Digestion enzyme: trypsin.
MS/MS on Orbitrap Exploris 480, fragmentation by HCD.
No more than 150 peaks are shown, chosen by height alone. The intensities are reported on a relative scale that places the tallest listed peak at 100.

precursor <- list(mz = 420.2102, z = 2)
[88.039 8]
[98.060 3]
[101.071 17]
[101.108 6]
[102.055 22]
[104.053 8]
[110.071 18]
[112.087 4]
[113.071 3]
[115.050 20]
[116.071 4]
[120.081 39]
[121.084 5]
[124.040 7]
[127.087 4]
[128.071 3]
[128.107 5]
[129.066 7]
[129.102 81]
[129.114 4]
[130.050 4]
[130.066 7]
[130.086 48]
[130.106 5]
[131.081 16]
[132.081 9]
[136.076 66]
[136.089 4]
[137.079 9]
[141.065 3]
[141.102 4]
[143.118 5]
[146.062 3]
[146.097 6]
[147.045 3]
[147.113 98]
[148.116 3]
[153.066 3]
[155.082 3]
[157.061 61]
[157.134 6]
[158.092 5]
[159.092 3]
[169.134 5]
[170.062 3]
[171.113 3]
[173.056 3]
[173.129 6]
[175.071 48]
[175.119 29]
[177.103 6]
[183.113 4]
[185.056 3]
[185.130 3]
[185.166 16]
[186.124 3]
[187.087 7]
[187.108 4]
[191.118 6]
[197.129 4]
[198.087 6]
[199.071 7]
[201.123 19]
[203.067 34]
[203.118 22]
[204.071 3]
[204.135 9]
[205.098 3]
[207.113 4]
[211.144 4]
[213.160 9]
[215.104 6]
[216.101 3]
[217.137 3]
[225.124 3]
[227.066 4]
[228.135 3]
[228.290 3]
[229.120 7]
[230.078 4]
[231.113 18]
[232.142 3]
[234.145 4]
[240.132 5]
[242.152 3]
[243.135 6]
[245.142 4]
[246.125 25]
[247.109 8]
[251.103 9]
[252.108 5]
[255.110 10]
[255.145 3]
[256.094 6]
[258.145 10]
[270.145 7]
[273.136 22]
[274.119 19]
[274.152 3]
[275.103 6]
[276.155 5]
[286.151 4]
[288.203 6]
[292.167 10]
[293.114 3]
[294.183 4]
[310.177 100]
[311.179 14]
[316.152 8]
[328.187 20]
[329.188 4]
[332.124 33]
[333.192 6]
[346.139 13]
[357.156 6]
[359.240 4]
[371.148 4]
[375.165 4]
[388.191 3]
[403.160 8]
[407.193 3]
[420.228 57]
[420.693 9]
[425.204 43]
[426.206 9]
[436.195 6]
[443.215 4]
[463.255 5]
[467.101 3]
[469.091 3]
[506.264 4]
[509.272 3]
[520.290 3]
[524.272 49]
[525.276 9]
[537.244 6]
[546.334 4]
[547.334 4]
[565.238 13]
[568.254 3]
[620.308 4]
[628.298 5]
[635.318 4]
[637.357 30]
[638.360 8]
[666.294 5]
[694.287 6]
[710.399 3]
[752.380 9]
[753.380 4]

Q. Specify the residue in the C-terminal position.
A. Lysine (K).

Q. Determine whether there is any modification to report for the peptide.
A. No.

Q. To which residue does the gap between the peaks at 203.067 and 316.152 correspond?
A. The gap amounts to 113.085; the matching residue is leucine or isoleucine (L/I) at residue mass 113.084.

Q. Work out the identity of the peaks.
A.
- y1, 147.113
- y2, 310.177
- y3, 425.204
- y4, 524.272
- y5, 637.357
- y6, 752.380
- b2, 203.067
- b3, 316.152
- y1-18, 129.102
- y1-17, 130.086
- y2-18, 292.167
- y3-18, 407.193
- y4-18, 506.264
- b2-18, 185.056
- a2, 175.071
- internal-DIV, 328.187
- internal-DIVD, 443.215
- immonium D, 88.039
- immonium K, 101.108
- immonium Y, 136.076
- immonium Y isotope, 137.079
- y1 isotope, 148.116
- b2 isotope, 204.071
- y2 isotope, 311.179
- internal-DIV isotope, 329.188
- y3 isotope, 426.206
- y4 isotope, 525.276
- y5 isotope, 638.360
- y6 isotope, 753.380

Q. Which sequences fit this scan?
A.
1) SDIVDYK [99%]

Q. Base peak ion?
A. The m/z 310.177 peak is y2, meaning the last 2 residues (YK), charge 1+.

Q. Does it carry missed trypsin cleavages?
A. Zero.

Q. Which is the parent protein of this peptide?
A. LEM domain-containing protein (101739908, A0A8R2LXJ7), residues 317 to 323.